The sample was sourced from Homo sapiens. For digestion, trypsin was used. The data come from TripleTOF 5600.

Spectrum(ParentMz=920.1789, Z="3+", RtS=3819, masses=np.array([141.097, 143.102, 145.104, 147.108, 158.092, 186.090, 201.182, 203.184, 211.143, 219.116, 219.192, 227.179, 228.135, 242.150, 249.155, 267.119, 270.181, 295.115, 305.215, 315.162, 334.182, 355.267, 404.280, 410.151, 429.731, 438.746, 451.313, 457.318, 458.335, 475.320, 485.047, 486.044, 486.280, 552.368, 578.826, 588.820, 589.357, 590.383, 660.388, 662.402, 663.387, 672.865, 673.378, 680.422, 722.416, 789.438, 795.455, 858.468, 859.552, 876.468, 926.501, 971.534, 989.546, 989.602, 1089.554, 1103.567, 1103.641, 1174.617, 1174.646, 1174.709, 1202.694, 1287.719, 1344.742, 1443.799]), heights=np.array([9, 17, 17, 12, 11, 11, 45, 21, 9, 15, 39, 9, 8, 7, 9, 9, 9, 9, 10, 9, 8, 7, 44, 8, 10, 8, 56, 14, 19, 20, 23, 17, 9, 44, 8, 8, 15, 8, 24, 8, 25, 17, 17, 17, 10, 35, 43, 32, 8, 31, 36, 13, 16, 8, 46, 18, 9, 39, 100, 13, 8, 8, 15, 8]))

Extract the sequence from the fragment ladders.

With m/z 920.1789 and charge 3+, the precursor has a neutral mass of 2757.515 Da.

y series (read from the C-terminus; start 19.018, water plus a proton):
y1 451.313: +432.295 = K(+304.21)
y2 552.368: +101.055 = T
y3 680.422: +128.054 = Q
y4 795.455: +115.033 = D
y5 926.501: +131.046 = M
y6 1089.554: +163.053 = Y
From the last y ion to the intact peptide (MH+): 1668.97 = a gap of unknown composition

Starting from a proton (1.007), the b series reads from the N-terminus:
b1 404.280: +403.273 = V with the terminal +304.21
b2 475.320: +71.040 = A
b3 589.357: +114.037 = N
b4 660.388: +71.031 = A
b5 789.438: +129.050 = E
b6 876.468: +87.030 = S
b7 989.546: +113.078 = L/I
b9 1174.646: +185.100 = a gap, perhaps A + N, or G + Q
b10 1287.719: +113.073 = L/I
b11 1344.742: +57.023 = G
b12 1443.799: +99.057 = V

Across the two ladders, b 1443.799 to the complement of y 1089.554: 226.18 = perhaps L/I + L/I

Putting the steps together: (itraq8)-VANAESL(185.100 Da)LGV(226.18 Da)YMDQTK(itraq8). This is not a full sequence. I and L are not distinguished.

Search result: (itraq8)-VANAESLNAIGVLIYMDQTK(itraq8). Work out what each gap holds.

NA accounts for the 185.100 gap (calc. 185.080).
LI accounts for the 226.18 gap (calc. 226.168).
Peptide mass: 2757.520 Da (calculated).

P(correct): 0.99
Identified fragments: 451.31 -> y1, 552.37 -> y2, 680.42 -> y3, 795.46 -> y4, 926.50 -> y5, 1089.55 -> y6, 404.28 -> b1, 475.32 -> b2, 589.36 -> b3, 660.39 -> b4, 789.44 -> b5, 876.47 -> b6, 989.55 -> b7, 1174.65 -> b9, 1287.72 -> b10, 1344.74 -> b11, 1443.80 -> b12, 662.40 -> y3-H2O, 663.39 -> y3-NH3, 858.47 -> b6-H2O, 971.53 -> b7-H2O, 228.14 -> int. LN, 242.15 -> int. AIG, 270.18 -> int. IGV